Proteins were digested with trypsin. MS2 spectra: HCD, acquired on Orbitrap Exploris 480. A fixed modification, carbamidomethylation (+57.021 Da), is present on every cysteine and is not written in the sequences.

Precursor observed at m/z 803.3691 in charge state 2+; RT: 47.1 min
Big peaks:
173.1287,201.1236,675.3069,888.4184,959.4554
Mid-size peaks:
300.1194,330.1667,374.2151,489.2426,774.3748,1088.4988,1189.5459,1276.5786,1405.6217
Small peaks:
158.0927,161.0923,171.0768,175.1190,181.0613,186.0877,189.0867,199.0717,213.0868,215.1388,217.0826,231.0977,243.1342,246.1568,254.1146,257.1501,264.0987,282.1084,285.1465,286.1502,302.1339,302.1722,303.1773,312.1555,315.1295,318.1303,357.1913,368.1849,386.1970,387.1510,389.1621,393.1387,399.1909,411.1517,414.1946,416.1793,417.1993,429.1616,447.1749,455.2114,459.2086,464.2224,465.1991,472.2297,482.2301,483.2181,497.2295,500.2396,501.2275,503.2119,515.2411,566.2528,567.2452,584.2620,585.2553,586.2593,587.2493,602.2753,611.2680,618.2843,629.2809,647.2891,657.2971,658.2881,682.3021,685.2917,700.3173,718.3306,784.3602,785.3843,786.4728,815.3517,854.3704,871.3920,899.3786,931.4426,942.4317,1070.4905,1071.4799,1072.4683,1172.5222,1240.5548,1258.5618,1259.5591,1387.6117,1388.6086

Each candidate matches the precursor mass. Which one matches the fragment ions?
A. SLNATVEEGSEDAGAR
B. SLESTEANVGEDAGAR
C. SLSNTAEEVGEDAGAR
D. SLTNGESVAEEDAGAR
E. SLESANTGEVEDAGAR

(B)

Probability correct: 0.99
Peak labels:
158.0927 y1-17
161.0923 ST-28 internal
171.0768 ST-18 internal
173.1287 a2
175.1190 y1
186.0877 AN internal
189.0867 ST internal
199.0717 ES-18 internal
201.1236 b2
213.0868 TE-18 internal
215.1388 LE-28 internal
217.0826 ES internal
231.0977 TE internal
243.1342 LE internal
246.1568 y2
286.1502 y3-17
300.1194 EST-18 internal
302.1339 TEA internal
302.1722 a3
303.1773 y3
312.1555 b3-18
315.1295 EAN internal
318.1303 EST internal
330.1667 b3
357.1913 y4-17
374.2151 y4
399.1909 b4-18
416.1793 TEAN internal
417.1993 b4
447.1749 ESTE internal
489.2426 y5
500.2396 b5-18
618.2843 y6
629.2809 b6-18
647.2891 b6
657.2971 y7-18
675.3069 y7
700.3173 b7-18
718.3306 b7
774.3748 y8
871.3920 y9-17
888.4184 y9
931.4426 b9
942.4317 y10-17
959.4554 y10
1070.4905 y11-18
1071.4799 y11-17
1088.4988 y11
1172.5222 y12-17
1189.5459 y12
1258.5618 y13-18
1259.5591 y13-17
1276.5786 y13
1387.6117 y14-18
1388.6086 y14-18 iso1
1405.6217 y14